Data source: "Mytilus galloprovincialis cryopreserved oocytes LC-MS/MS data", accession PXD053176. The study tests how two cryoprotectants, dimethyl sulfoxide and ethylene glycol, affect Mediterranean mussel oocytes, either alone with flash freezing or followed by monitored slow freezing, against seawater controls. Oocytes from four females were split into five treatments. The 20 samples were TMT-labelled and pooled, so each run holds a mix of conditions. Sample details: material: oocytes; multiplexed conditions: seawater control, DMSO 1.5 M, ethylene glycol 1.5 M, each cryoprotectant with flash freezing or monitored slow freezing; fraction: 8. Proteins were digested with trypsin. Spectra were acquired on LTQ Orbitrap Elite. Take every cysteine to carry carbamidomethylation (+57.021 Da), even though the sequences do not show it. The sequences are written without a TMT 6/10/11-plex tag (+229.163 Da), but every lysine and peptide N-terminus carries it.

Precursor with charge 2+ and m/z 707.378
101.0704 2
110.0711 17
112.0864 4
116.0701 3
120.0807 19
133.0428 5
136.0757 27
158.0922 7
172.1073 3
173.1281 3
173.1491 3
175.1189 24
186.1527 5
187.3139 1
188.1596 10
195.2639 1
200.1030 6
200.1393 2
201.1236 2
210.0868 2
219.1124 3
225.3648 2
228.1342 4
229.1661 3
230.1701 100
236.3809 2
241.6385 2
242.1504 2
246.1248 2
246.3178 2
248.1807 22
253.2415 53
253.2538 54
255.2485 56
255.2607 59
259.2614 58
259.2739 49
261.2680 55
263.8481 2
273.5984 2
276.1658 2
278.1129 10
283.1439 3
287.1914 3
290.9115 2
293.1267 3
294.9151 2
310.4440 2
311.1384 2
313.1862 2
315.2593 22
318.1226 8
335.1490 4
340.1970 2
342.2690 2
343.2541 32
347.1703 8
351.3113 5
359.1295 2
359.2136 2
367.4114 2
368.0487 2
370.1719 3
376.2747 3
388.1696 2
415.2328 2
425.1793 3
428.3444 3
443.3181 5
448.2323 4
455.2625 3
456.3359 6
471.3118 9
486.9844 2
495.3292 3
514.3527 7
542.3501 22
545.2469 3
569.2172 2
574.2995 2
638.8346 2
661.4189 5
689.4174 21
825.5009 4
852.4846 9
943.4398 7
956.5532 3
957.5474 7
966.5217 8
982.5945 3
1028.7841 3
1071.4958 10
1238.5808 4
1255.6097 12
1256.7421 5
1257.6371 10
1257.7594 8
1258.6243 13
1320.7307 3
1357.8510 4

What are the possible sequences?
LQAFYNICR (confidence 99%)

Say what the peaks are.
175.1189 -> y1, 335.1490 -> y2, 448.2323 -> y3, 943.4398 -> y7, 1071.4958 -> y8, 343.2541 -> b1, 471.3118 -> b2, 542.3501 -> b3, 689.4174 -> b4, 852.4846 -> b5, 966.5217 -> b6, 158.0922 -> y1-NH3, 318.1226 -> y2-NH3, 545.2469 -> y4-NH3, 315.2593 -> a1, 443.3181 -> a2, 514.3527 -> a3, 661.4189 -> a4, 347.1703 -> int. QAF, 425.1793 -> int. FYN, 101.0704 -> imm. Q, 112.0864 -> imm. R-NH3, 120.0807 -> imm. F, 133.0428 -> imm. C(cam), 136.0757 -> imm. Y, 230.1701 -> cleaved tag

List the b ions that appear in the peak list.
b1, b2, b3, b4, b5 and b6.

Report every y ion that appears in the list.
y1, y2, y3, y7 and y8.